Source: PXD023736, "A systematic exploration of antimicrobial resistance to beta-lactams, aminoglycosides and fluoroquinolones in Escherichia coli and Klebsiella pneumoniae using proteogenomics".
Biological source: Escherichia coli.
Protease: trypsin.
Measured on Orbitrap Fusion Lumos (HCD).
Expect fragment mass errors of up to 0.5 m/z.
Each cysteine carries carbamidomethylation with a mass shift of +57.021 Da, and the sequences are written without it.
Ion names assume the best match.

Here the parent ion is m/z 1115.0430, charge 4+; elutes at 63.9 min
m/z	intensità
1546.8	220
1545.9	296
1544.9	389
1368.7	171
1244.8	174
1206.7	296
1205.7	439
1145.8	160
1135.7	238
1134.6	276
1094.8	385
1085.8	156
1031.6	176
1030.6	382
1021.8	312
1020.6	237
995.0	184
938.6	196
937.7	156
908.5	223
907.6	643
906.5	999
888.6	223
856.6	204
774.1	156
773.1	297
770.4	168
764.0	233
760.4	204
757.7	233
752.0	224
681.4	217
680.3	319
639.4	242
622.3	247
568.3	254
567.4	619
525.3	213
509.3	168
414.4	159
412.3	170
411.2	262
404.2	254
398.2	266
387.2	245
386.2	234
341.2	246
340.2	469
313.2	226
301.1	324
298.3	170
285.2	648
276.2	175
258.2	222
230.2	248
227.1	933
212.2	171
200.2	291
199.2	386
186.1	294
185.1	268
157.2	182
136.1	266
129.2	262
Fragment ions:
  129.2 a2 or y1-H2O
  136.1 imm. Y
  157.2 b2
  258.2 y2-H2O
  276.2 y2
  285.2 b3
  386.2 y3-H2O
  387.2 y3-NH3
  398.2 b4
  404.2 y3
  567.4 y4
  568.3 y4 13C
  680.3 y5
  770.4 b8
  773.1 y13^2
  856.6 b15^2
  906.5 y7
  907.6 y7 13C
  995.0 b17^2
  1020.6 y8
  1030.6 b18^2
  1094.8 b19^2
  1134.6 y9
  1205.7 y10
  1206.7 y10 13C
  1244.8 b22^2
  1368.7 b12
  1544.9 y13
  1545.9 y13 13C
Suggested sequence: VGQIDGEAWHQFSQQYNAQTQALLAQPEIANNPELYQEK
Confidence: secure
Elemental formula: C197H294N54O65; Monoisotopic mass: 4456.1360 Da; Bond coverage: 19 of 38; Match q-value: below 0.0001; Source protein: Protein YdgA (ydgA, P77804); Protein positions: 299-337; Organism: Escherichia coli; Neutral mass: 4456.143 Da; Residues the ladder does not order: V1-G2, D5-A8, W9-F12, S13-Q15, Y16-N17, T20-A22, L23-Q26, P27-I29, P33-E34, E38-K39